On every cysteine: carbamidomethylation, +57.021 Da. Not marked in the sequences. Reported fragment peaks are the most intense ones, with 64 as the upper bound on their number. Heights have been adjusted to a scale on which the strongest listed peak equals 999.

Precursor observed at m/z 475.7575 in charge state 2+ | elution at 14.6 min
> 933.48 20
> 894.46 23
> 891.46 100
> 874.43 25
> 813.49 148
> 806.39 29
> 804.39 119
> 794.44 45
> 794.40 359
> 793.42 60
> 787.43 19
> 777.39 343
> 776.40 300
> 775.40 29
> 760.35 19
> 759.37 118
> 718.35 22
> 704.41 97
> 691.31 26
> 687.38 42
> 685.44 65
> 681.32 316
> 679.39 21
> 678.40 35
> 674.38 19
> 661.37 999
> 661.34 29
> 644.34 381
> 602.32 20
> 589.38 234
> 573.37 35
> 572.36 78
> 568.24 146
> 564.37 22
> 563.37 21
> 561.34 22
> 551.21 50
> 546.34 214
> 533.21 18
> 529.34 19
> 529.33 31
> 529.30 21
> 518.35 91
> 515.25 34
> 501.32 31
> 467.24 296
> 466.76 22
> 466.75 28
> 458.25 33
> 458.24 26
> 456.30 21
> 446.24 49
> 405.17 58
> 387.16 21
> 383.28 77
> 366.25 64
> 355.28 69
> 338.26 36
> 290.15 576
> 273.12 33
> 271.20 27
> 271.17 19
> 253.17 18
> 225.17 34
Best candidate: RLLYDDR (favoured, 65%) / RILYDDR (outside chance, 35%)
Precursor neutral mass: 949.500 Da
Labelled peaks (first sequence): 290.15 [y2 +DR] | 405.17 [y3 +D] | 568.24 [y4 +Y] | 681.32 [y5 +L] | 794.40 [y6 +L] | 383.28 [b3 +RLL] | 546.34 [b4 +Y] | 661.37 [b5 +D] | 776.40 [b6 +D] | 273.12 [y2-NH3] | 387.16 [y3-H2O] | 551.21 [y4-NH3] | 253.17 [b2-NH3] | 366.25 [b3-NH3] | 644.34 [b5-NH3] | 759.37 [b6-NH3] | 355.28 [a3] | 466.75 [p-H2O(2+)] | 467.24 [p-NH3(2+)]

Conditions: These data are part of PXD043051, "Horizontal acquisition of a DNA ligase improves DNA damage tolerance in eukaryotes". Sample origin: Adineta vaga. Experimental condition: material: whole animal soluble protein extract. The sample was digested using trypsin. MS instrument: timsTOF Pro.